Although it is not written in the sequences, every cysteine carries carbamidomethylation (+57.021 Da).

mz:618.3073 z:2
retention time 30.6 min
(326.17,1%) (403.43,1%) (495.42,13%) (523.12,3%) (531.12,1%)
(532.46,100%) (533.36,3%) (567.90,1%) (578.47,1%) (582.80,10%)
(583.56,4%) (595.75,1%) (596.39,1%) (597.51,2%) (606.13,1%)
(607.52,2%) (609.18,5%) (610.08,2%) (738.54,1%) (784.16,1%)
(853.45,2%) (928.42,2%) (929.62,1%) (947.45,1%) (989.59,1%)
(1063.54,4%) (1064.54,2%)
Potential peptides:
1. TAPIDMGFIDR (prob. 0.99)
Chemical formula: C54H86N14O17S
Precursor error: -1.3 ppm
Bonds covered: 1 of 10
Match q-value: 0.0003
Organism: Eubacterium limosum
Precursor neutral mass: 1234.600 Da
Residues whose order the peaks leave open: T1-A2, P3-R11
Peaks accounted for:
y9(2+): 532.46
b9-18: 928.42
y9: 1063.54
y9 iso1: 1064.54

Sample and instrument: The sample was taken from Eubacterium limosum. Conditions of this sample: strain: ATCC 8486; genome: CP019962.1; material: cells; treatment: gamma-butyrobetaine as growth substrate; dose: 50 mM; medium: defined anaerobic low salt medium. The protease here was trypsin. Spectra were acquired on Orbitrap Fusion. Fragment m/z values are accurate only to about 0.5.